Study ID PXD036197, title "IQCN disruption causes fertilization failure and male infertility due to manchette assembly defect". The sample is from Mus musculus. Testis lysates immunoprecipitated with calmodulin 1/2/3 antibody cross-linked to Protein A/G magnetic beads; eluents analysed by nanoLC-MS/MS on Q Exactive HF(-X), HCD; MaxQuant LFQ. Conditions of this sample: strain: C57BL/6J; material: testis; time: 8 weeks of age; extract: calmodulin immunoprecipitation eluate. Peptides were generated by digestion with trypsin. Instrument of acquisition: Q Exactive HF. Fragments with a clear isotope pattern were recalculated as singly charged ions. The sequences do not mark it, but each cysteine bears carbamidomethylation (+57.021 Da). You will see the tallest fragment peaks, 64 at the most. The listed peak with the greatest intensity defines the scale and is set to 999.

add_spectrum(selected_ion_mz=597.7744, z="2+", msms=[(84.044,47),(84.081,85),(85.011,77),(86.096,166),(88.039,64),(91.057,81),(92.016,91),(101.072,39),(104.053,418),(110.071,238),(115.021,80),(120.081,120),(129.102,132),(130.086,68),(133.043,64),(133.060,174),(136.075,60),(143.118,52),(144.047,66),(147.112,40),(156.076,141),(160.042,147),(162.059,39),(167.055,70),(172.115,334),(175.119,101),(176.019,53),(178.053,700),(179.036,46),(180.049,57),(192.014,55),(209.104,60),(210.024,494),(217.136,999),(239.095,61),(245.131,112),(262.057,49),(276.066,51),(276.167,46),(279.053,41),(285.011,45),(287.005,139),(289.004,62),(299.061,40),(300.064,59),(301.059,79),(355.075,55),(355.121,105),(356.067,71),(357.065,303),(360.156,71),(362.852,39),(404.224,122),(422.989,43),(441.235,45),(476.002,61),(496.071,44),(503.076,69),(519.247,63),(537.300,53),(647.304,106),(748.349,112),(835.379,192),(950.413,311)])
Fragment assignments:
217.136  a2
104.053  immonium M
950.413  y8
835.379  y7
86.096  immonium L/I
404.224  y3
245.131  b2
748.349  y6
647.304  y5
175.119  y1
360.156  b3
88.039  immonium D
519.247  y4
84.044  immonium Q-NH3
276.167  y2
101.072  immonium Q
Best candidate: MLDSTQDQTR - confident, 99%
Theoretical neutral mass: 1193.5347 Da; Error: -0.3 ppm; Bonds covered: 8 of 9; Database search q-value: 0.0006; Protein: RING finger protein 17 (Rnf17, Q99MV7); Organism: Mus musculus; Order taken from the database: M1-L2